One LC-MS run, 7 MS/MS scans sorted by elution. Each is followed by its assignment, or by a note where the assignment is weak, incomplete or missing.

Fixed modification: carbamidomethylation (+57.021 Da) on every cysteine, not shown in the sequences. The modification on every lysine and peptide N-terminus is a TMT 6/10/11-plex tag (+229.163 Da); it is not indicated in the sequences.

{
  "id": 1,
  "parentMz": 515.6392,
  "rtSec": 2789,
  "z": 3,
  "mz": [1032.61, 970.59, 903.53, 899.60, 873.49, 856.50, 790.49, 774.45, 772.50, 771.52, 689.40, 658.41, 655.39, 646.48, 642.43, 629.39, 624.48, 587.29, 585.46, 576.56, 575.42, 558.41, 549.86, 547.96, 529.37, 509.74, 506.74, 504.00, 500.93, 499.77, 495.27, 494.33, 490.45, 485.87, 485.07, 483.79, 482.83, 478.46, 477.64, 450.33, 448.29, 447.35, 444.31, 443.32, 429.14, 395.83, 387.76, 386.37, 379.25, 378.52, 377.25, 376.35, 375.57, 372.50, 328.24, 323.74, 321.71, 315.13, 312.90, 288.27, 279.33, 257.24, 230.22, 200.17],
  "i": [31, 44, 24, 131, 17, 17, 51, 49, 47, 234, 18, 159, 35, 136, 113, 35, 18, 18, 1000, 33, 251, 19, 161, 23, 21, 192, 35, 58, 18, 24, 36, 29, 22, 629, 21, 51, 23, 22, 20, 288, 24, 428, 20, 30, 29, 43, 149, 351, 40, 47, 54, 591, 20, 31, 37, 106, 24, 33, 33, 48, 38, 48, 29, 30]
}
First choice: EVEAIQAQAK
Chance of being right: 99%
Molecular formula: C62[13C]8H119N15[15N]2O21
Bonds covered: 6 of 9
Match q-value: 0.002
Marked peaks: 288.27 [y3²⁺]; 323.74 [y4²⁺]; 376.35 [y1]; 386.37 [b5²⁺]; 387.76 [y5²⁺]; 447.35 [y2]; 448.29 [y2 13C]; 450.33 [b6²⁺]; 485.87 [b7²⁺]; 509.74 [p-H2O³⁺]; 549.86 [b8²⁺]; 575.42 [y3]; 576.56 [y3 13C]; 585.46 [b9²⁺]; 629.39 [y4-NH3]; 646.48 [y4]; 658.41 [b4]; 771.52 [b5]; 772.50 [b5 13C]; 774.45 [y5]; 899.60 [b6]; 970.59 [b7]

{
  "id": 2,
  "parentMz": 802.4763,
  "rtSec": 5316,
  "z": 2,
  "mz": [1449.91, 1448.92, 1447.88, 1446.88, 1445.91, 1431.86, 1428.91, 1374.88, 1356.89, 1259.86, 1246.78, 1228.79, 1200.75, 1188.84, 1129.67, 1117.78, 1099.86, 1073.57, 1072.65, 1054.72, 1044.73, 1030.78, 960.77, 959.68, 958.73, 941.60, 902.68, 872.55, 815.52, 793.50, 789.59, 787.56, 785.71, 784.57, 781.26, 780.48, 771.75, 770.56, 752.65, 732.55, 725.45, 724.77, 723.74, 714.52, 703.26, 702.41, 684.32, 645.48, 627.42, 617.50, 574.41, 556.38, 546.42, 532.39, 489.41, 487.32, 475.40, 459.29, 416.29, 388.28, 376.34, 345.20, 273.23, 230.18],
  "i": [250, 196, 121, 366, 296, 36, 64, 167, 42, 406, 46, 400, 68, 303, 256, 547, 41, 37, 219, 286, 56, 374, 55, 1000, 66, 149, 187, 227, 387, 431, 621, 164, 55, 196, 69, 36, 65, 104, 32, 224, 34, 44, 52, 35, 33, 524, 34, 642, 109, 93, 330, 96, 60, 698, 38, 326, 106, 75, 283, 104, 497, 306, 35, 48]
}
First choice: DAASAGLGSIGVK
Chance of being right: 99%
Molecular formula: C64[13C]8H124N16[15N]2O22
Bonds covered: 12 of 12
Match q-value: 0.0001
Marked peaks: 345.20 [b1]; 376.34 [y1]; 388.28 [a2]; 416.29 [b2]; 459.29 [a3]; 475.40 [y2]; 487.32 [b3]; 532.39 [y3]; 546.42 [a4]; 556.38 [b4-H2O]; 574.41 [b4]; 617.50 [a5]; 627.42 [b5-H2O]; 645.48 [y4]; 684.32 [b6-H2O]; 702.41 [b6]; 703.26 [b6 13C]; 714.52 [y5-H2O]; 732.55 [y5]; 787.56 [a7]; 789.59 [y6]; 793.50 [p-H2O²⁺]; 815.52 [b7]; 872.55 [b8]; 902.68 [y7]; 941.60 [b9-H2O]; 959.68 [y8]; 960.77 [y8 13C]; 1030.78 [y9]; 1044.73 [a10]; 1054.72 [b10-H2O]; 1072.65 [b10]; 1073.57 [b10 13C]; 1099.86 [y10-H2O]; 1117.78 [y10]; 1129.67 [b11]; 1188.84 [y11]; 1200.75 [a12]; 1228.79 [b12]; 1259.86 [y12]

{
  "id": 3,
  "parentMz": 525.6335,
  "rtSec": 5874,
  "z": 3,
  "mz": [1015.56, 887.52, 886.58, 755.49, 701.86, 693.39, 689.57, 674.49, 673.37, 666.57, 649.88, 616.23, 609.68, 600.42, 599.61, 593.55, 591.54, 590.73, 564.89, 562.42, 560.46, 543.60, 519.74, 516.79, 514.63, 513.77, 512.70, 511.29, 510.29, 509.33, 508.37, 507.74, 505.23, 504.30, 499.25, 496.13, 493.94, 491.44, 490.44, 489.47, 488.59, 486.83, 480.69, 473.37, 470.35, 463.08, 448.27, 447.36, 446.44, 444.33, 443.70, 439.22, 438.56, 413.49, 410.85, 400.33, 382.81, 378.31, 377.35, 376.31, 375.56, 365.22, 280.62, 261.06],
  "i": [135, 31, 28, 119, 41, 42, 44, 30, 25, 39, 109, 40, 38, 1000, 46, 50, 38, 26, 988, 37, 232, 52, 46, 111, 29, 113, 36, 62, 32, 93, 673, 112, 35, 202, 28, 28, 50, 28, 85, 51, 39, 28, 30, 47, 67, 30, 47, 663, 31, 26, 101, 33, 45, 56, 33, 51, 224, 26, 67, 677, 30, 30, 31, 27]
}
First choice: AVPEEMELAK
Chance of being right: 99%
Molecular formula: C64[13C]8H121N13[15N]2O21S
Bonds covered: 6 of 9
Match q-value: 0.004
Marked peaks: 376.31 [y1]; 377.35 [y1 13C]; 400.33 [b2]; 410.85 [y5²⁺]; 443.70 [b6²⁺]; 447.36 [y2]; 448.27 [y2 13C]; 508.37 [b7²⁺]; 560.46 [y3]; 564.89 [b8²⁺]; 600.42 [b9²⁺]; 689.57 [y4]; 755.49 [b5]; 886.58 [b6]; 1015.56 [b7]

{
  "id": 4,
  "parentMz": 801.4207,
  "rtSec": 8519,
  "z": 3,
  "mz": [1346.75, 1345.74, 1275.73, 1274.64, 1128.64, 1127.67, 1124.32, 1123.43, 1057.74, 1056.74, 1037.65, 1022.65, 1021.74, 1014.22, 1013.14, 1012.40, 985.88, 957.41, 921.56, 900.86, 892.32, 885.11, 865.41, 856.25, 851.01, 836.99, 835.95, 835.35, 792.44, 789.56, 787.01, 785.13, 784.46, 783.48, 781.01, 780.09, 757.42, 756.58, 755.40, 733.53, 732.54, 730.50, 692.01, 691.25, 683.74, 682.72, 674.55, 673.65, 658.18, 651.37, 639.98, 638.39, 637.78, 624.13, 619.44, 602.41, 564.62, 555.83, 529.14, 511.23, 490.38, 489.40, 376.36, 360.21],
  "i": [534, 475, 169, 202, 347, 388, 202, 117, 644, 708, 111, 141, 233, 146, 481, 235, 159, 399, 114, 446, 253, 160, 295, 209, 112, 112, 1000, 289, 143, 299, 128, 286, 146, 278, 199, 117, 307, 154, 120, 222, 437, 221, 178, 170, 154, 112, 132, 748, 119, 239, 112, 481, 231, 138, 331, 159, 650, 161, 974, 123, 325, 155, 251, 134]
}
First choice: SRSLSESYELSSDLQDK
Chance of being right: 45%
Competing matches: something unlisted (55%)
Marked peaks: 376.36 [y1]; 602.41 [y3-NH3]; 619.44 [y3]; 673.65 [b4]; 674.55 [b4 13C]; 732.54 [y4]; 733.53 [y4 13C]; 757.42 [y11²⁺]; 835.95 [b13²⁺]; 865.41 [y13²⁺]; 1021.74 [y7]; 1022.65 [y7 13C]

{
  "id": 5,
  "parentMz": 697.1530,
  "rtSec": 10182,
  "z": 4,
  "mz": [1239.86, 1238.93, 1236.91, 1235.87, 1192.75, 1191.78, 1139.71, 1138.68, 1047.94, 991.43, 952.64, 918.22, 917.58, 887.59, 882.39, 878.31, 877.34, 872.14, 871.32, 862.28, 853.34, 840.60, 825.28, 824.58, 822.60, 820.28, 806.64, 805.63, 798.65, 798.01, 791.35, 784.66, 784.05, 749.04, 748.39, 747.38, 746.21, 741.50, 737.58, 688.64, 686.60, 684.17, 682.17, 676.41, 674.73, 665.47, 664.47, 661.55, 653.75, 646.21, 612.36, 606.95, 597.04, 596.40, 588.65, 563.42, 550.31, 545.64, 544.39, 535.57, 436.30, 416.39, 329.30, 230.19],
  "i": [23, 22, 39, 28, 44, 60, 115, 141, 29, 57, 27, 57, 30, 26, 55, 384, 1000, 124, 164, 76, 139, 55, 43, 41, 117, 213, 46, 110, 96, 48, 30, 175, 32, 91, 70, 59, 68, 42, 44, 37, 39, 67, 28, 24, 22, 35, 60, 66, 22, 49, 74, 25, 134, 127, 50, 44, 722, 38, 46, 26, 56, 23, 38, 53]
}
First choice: VSFELFADKVPKTAENFR
Chance of being right: 99%
Molecular formula: C121[13C]12H208N27[15N]3O34
Bonds covered: 14 of 17
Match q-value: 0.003
Marked peaks: 329.30 [b1]; 416.39 [b2]; 436.30 [y3]; 550.31 [y10³⁺]; 563.42 [b3]; 596.40 [y8²⁺]; 646.21 [y9²⁺]; 737.58 [y6]; 798.01 [b10²⁺]; 805.63 [b5]; 806.64 [b5 13C]; 820.28 [y17³⁺]; 822.60 [b16³⁺]; 824.58 [y10²⁺]; 871.32 [b17³⁺]; 882.39 [y11²⁺]; 917.58 [y12²⁺]; 952.64 [b6]; 991.43 [y13²⁺]; 1047.94 [y14²⁺]; 1138.68 [b8]; 1139.71 [b8 13C]; 1191.78 [y8]; 1192.75 [y8 13C]

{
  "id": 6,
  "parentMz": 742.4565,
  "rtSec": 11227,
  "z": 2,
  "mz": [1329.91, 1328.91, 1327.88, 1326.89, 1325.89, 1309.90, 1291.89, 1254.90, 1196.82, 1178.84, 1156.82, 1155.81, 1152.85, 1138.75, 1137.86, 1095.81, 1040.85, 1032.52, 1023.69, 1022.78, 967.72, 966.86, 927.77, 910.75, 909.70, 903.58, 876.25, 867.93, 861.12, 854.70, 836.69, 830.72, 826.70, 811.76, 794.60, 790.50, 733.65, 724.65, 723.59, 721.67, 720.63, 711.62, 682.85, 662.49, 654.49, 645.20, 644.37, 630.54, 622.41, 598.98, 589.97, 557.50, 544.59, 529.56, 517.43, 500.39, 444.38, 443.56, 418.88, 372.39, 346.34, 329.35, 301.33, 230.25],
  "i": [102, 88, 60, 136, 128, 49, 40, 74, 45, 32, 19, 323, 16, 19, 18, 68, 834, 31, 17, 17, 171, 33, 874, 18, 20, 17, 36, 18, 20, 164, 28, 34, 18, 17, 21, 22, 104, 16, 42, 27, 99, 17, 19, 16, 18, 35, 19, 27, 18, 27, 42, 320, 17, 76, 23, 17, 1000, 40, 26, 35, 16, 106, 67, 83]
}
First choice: VDIPSLIQTIR
Chance of being right: 99%
Molecular formula: C64[13C]4H119N16[15N]O19
Bonds covered: 9 of 10
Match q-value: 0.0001
Marked peaks: 301.33 [a1]; 329.35 [b1]; 444.38 [b2]; 517.43 [y4]; 529.56 [a3]; 557.50 [b3]; 630.54 [y5]; 654.49 [b4]; 723.59 [b5-H2O]; 724.65 [b5-H2O 13C]; 733.65 [p-H2O²⁺]; 830.72 [y7]; 836.69 [b6-H2O]; 854.70 [b6]; 909.70 [y8-H2O]; 927.77 [y8]; 967.72 [b7]; 1022.78 [y9-H2O]; 1040.85 [y9]; 1095.81 [b8]; 1155.81 [y10]; 1156.82 [y10 13C]; 1178.84 [b9-H2O]; 1196.82 [b9]; 1291.89 [b10-H2O]; 1309.90 [b10]

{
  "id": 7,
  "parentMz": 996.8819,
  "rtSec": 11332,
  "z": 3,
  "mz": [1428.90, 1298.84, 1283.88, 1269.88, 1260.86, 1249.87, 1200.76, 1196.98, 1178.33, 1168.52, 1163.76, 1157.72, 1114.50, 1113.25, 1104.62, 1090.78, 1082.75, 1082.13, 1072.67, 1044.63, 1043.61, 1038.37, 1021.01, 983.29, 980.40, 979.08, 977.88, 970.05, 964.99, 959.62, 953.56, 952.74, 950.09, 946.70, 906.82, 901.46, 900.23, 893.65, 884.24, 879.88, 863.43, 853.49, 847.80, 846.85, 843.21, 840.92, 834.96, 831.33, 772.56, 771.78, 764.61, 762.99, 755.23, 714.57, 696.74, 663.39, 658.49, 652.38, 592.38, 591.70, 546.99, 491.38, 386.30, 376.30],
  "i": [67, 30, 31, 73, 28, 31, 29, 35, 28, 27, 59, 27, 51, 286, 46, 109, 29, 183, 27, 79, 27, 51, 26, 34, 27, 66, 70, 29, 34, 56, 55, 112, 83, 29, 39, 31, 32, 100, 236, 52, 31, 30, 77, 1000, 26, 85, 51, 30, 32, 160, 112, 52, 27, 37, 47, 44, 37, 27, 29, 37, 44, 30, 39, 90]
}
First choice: GVPQIEVTFDIDANGILNVTATDK
Chance of being right: 99%
Molecular formula: C127[13C]8H220N30[15N]2O43
Bonds covered: 11 of 23
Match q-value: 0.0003
Marked peaks: 376.30 [y1]; 386.30 [b2]; 491.38 [y2]; 764.61 [y5]; 893.65 [b15²⁺]; 950.09 [b16²⁺]; 952.74 [b7]; 953.56 [b7 13C]; 1090.78 [y8]; 1113.25 [b19²⁺]; 1163.76 [b20²⁺]; 1200.76 [b9]; 1249.87 [b22²⁺]; 1260.86 [y10]; 1428.90 [b11]

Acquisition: The sample under study is from Homo sapiens. Urea lysis, reduction/alkylation, methanol/chloroform precipitation, LysC/trypsin digestion, TMT 11-plex labelling, high-pH reversed-phase fractionation into 24 pooled fractions; nanoLC 190 min gradient on Orbitrap Fusion Lumos. Conditions of this sample: run type: fraction series; strain: Jurkat; material: cells; health: T-cell acute lymphoblastic leukemia cell line; time: 4 hours; tmt channels: vehicle (DMSO) x3, ALV1 1 µM, ALV2 1 µM; fraction: 17. Digest: trypsin. Fragmentation by CID; spectra measured on Orbitrap Fusion Lumos. The fragment scans are low resolution (about ±0.5 m/z).